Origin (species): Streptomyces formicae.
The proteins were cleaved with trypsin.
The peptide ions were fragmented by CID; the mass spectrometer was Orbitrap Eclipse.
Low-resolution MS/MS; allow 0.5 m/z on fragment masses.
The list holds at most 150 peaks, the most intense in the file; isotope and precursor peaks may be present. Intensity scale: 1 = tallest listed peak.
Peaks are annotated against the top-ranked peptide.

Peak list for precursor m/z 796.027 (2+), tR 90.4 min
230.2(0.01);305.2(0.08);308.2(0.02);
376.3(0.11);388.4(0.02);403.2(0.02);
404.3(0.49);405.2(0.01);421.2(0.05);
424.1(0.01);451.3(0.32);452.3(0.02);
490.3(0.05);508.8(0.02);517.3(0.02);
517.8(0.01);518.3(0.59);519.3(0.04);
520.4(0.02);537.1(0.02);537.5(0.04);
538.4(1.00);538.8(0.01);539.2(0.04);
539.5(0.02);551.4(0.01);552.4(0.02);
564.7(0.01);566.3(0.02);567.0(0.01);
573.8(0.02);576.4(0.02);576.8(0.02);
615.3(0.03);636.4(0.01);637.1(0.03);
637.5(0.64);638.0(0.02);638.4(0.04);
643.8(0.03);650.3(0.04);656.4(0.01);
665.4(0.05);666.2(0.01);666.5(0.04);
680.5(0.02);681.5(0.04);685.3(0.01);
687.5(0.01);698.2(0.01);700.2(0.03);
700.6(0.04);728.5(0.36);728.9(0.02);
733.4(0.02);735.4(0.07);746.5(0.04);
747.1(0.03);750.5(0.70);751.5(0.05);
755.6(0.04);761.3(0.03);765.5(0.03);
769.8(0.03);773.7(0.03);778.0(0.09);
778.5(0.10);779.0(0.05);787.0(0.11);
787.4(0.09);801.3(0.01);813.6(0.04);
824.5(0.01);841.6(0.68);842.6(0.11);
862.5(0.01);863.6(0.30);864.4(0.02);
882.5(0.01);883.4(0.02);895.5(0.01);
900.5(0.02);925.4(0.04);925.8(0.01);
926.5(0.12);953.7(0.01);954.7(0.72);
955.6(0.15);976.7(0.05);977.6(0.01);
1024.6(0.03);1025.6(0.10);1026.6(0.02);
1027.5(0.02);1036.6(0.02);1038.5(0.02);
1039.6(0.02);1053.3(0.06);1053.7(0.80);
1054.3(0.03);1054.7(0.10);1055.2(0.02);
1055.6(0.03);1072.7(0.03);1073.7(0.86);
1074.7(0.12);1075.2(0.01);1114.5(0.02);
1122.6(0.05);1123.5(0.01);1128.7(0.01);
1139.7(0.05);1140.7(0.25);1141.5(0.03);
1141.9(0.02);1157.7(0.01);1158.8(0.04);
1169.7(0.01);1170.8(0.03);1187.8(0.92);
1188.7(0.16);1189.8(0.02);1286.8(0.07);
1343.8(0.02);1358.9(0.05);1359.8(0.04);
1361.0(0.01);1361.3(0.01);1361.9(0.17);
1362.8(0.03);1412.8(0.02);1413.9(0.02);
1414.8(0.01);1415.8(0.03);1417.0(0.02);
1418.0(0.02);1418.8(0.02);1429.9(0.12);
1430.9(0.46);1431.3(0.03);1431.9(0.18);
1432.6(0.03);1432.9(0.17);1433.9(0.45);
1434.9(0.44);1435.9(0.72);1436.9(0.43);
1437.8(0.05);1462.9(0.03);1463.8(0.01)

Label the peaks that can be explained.
| m/z | ion |
|---|---|
| 376.3 | a1 |
| 404.3 | b1 |
| 405.2 | b1 13C |
| 451.3 | y1 |
| 452.3 | y1 13C |
| 490.3 | a2 |
| 518.3 | b2 |
| 519.3 | b2 13C |
| 537.5 | y7(2+) |
| 538.4 | y2 |
| 615.3 | b3 |
| 637.5 | y3 |
| 728.5 | b4 |
| 750.5 | y4 |
| 751.5 | y4 13C |
| 787.0 | precursor-H2O(2+) |
| 813.6 | a5 |
| 841.6 | b5 |
| 842.6 | b5 13C |
| 863.6 | y5 |
| 864.4 | y5 13C |
| 954.7 | b6 |
| 955.6 | b6 13C |
| 976.7 | y6 |
| 977.6 | y6 13C |
| 1025.6 | a7 |
| 1053.7 | b7 |
| 1073.7 | y7 |
| 1074.7 | y7 13C |
| 1140.7 | b8 |
| 1170.8 | y8-NH3 |
| 1187.8 | y8 |
| 1188.7 | y8 13C |

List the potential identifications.
- (tmtpro)-VNPLLLVSK(tmtpro) (99%)